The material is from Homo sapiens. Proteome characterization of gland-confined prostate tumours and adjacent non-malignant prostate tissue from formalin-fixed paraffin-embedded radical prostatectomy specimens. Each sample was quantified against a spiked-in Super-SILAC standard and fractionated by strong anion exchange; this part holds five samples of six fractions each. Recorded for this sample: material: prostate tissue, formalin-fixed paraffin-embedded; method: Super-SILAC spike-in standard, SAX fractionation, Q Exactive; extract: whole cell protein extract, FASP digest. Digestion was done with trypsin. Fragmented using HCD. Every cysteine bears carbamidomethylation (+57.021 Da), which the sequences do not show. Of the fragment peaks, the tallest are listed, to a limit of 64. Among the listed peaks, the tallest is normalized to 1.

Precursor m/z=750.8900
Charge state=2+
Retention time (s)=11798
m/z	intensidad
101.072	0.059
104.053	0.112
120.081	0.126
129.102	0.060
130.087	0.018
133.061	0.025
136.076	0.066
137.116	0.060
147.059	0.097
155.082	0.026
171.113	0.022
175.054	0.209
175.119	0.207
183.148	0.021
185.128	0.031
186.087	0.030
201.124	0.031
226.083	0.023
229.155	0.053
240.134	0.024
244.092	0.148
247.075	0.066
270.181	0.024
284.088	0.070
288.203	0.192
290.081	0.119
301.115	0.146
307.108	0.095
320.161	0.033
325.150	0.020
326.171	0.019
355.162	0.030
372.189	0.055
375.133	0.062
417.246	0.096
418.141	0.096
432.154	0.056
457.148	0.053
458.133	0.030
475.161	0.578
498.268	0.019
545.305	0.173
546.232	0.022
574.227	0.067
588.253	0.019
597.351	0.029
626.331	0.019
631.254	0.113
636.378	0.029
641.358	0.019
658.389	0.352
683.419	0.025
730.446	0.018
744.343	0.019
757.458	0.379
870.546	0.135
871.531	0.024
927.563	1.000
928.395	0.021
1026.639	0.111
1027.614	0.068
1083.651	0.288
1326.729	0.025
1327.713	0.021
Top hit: [Carbamyl]-MDQGVGLVLQELR [good, 90%]
PTMs: carbamylation on the N-terminus; Molecular formula: C63H109N19O21S; Calculated monoisotopic mass: 1499.7766 Da; Precursor error: -7.4 ppm; Share of listed intensity explained: 78%; Backbone bonds with an ion: 12 of 12; Taxon: Homo sapiens; Neutral mass: 1499.765 Da; Order not shown by the fragments: none
Peak identities: 175.119 = y1 | 288.203 = y2 | 417.246 = y3 | 545.305 = y4 | 658.389 = y5 | 757.458 = y6 | 870.546 = y7 | 927.563 = y8 | 1026.639 = y9 | 1083.651 = y10 | 1326.729 = y12 | 175.054 = b1 | 290.081 = b2 | 418.141 = b3 | 475.161 = b4 | 574.227 = b5 | 631.254 = b6 | 641.358 = y5-NH3 | 597.351 = y11-H2O(2+) | 457.148 = b4-H2O | 458.133 = b4-NH3 | 147.059 = a1 | 546.232 = a5 | 171.113 = internal GL | 186.087 = internal QG | 244.092 = internal DQ | 270.181 = internal VGL | 301.115 = internal DQG | 101.072 = imm Q | 104.053 = imm M